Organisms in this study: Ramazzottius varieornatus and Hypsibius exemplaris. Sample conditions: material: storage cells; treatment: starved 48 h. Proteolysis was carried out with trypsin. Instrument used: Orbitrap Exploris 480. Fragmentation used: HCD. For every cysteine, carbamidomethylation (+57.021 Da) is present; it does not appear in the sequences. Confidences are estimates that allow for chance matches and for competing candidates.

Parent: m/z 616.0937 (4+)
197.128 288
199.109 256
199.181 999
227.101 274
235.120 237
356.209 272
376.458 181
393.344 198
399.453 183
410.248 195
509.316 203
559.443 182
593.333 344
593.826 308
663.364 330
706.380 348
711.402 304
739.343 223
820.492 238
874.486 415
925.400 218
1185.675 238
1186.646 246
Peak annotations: 197.128 [internal VP], 199.109 [internal PT], 199.181 [a(2)], 227.101 [internal PE], 235.120 [internal PH], 356.209 [y(6)++], 593.333 [y(10)++], 706.380 [y(12)++], 711.402 [y(6)], 874.486 [y(7)], 1185.675 [y(10)]
Sequence: LLTFPHLEVPEPTIYHVSQIK
Conf.: 60%
Also possible: none found
Observed mass: 2460.346 Da